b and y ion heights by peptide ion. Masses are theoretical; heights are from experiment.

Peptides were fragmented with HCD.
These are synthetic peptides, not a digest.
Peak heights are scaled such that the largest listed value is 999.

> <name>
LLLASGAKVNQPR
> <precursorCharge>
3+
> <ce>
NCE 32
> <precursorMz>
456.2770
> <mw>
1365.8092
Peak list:
175.12; 33 = y1+ | 227.18; 422 = b2+
272.17; 171 = y2+ | 340.26; 33 = b3+
371.22; 134 = y6++ | 400.23; 67 = y3+
406.74; 60 = y7++ | 435.25; 172 = y8++
478.77; 697 = y9++ | 514.27; 999 = y4+
514.29; 999 = y10++ | 570.83; 892 = y11++
613.34; 468 = y5+ | 627.37; 189 = y12++
741.44; 226 = y6+ | 812.47; 70 = y7+
869.50; 131 = y8+ | 956.53; 209 = y9+
1027.56; 81 = y10+

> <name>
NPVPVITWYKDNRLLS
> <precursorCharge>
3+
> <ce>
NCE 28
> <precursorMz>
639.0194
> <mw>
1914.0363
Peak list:
106.05; 27 = y1+ | 212.10; 111 = b2+
219.13; 34 = y2+ | 311.17; 232 = b3+
504.78; 28 = y8++ | 648.34; 29 = y10++
704.88; 67 = y11++ | 717.39; 40 = y6+
754.42; 26 = y12++ | 802.94; 999 = y13++
845.48; 33 = y7+ | 852.48; 82 = y14++
1008.55; 22 = y8+ | 1194.63; 20 = y9+

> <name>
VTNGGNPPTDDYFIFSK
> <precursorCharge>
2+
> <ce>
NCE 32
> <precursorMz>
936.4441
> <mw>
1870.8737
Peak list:
147.11; 208 = y1+ | 201.12; 278 = b2+
234.14; 182 = y2+ | 381.21; 409 = y3+
494.30; 99 = y4+ | 543.25; 136 = b6+
616.80; 88 = y10++ | 641.37; 110 = y5+
665.32; 573 = y11++ | 804.43; 129 = y6+
1232.58; 360 = y10+ | 1329.64; 999 = y11+

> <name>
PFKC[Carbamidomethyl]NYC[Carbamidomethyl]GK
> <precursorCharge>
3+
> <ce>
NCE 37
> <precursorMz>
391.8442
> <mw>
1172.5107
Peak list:
147.11; 275 = y1+ | 182.59; 7 = y3++
204.13; 589 = y2+ | 245.13; 160 = b2+
267.13; 17 = b4++ | 364.16; 999 = y3+
373.22; 63 = b3+ | 405.68; 11 = b6++
465.20; 98 = y7++ | 527.23; 316 = y4+
533.25; 180 = b4+ | 641.27; 138 = y5+
647.30; 20 = b5+ | 801.30; 321 = y6+
929.40; 27 = y7+

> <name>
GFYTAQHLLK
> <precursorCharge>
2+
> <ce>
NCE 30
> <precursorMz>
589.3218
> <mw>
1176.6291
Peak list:
147.11; 627 = y1+ | 205.10; 304 = b2+
260.20; 265 = y2+ | 368.16; 164 = b3+
373.28; 110 = y3+ | 405.75; 134 = y7++
469.21; 111 = b4+ | 487.28; 644 = y8++
510.34; 241 = y4+ | 540.25; 60 = b5+
560.81; 107 = y9++ | 638.40; 211 = y5+
709.44; 522 = y6+ | 810.48; 999 = y7+
918.45; 116 = b8+ | 973.55; 555 = y8+
1031.53; 182 = b9+

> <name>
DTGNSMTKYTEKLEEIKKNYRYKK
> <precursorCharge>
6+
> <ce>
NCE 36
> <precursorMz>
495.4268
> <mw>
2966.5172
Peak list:
147.11; 999 = y1+ | 217.08; 326 = b2+
275.21; 125 = y2+ | 414.26; 176 = y9+++
436.24; 51 = y6++ | 457.27; 59 = y10+++
500.28; 264 = y11+++ | 500.29; 264 = y7++
537.98; 119 = y12+++ | 564.34; 184 = y8++
580.68; 116 = y13+++ | 620.88; 64 = y9++
657.37; 136 = y15+++ | 685.40; 192 = y10++
711.73; 166 = y16+++ | 749.92; 160 = y11++
788.11; 65 = y18+++ | 806.46; 189 = y12++
870.51; 64 = y13++ | 871.48; 137 = y6+
999.57; 42 = y7+